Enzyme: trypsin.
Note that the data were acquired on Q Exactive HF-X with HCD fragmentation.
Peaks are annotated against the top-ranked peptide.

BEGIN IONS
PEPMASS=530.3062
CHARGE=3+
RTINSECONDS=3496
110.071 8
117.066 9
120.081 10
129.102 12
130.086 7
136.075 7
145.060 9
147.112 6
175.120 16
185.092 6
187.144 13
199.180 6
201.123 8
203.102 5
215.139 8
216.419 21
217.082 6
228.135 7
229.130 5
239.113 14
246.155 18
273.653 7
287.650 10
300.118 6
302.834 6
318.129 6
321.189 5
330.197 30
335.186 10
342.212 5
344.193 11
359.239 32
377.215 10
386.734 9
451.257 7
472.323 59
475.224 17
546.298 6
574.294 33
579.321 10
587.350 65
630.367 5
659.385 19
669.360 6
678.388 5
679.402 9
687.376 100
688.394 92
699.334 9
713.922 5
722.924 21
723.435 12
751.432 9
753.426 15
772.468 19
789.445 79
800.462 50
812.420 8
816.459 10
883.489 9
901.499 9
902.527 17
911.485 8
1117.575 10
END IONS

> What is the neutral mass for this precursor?
Using (m/z − 1.00728) × 3, the mass is 1587.897 Da.

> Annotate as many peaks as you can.
175.12,y1 +R
246.16,y2 +A
359.24,y3 +L
472.32,y4 +L
587.35,y5 +D
688.39,y6 +T
789.45,y7 +T
902.53,y8 +I
679.40,y12^2
722.92,y13^2 +S
751.43,y14^2 +G
145.06,b2 +SG
475.22,b5 +SSR
574.29,b6 +V
287.65,b6^2
687.38,b7 +L
344.19,b7^2
800.46,b8 +I
901.50,b9 +T
451.26,b9^2
1117.58,b11 +TD
229.13,y2-NH3
342.21,y3-NH3
713.92,y13-H2O^2
669.36,b7-H2O
335.19,b7-H2O^2
883.49,b9-H2O
117.07,a2
546.30,a6
659.39,a7
772.47,a8
185.09,internal TT-H2O
187.14,internal IT-CO
203.10,internal TT
215.14,internal IT
217.08,internal TD
300.12,internal TTD-H2O
318.13,internal TTD

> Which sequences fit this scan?
SGSSRVLITTDLLAR
Posterior probability: 0.99

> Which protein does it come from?
Eukaryotic initiation factor 4A-I (Eif4a1, P60843), residues 320 to 334; number of other genes with the same peptide: 1.

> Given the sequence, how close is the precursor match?
The theoretical value, m/z 530.3054, yields a relative error of +1.5 ppm.

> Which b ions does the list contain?
b2, b5, b6, b7, b8, b9 and b11.

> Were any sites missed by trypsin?
Cleavage was missed after R5, for a total of 1.